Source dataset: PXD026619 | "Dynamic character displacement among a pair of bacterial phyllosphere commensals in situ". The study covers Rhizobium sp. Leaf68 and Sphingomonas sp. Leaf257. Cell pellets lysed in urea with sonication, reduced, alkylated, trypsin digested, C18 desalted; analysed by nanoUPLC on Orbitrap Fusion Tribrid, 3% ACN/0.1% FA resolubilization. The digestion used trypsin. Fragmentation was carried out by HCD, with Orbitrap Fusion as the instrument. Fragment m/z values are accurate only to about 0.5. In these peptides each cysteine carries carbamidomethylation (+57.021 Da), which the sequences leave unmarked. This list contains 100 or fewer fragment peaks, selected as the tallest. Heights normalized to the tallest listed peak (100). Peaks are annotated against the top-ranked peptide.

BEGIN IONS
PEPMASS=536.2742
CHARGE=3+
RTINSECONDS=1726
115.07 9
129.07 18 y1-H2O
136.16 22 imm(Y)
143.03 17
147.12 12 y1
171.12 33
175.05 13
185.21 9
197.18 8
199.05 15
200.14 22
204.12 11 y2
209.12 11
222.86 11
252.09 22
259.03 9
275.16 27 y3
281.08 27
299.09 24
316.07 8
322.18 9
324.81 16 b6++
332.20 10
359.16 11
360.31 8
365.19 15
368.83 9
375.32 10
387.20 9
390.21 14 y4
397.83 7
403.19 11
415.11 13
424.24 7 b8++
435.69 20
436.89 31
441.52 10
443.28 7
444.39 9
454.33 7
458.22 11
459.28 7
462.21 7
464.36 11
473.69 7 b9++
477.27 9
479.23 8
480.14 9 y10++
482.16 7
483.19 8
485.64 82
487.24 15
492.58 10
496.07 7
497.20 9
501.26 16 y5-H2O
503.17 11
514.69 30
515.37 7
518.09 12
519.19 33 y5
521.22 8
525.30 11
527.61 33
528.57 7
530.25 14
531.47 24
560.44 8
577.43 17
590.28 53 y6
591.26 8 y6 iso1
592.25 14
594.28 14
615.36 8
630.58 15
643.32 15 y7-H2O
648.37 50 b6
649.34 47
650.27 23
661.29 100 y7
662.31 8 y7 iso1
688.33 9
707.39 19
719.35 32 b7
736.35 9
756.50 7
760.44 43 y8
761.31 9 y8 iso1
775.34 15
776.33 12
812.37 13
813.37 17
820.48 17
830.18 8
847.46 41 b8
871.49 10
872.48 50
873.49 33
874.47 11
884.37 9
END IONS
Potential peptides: {"KSTPYAAQVAAEDAGK": 0.99}
Modifications: none | Error: +0.6 ppm | Share of listed intensity explained: 32% | Bonds covered: 10 of 15 | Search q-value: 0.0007 | Neutral mass: 1605.801 Da | Stretches of unproven order: K1-A6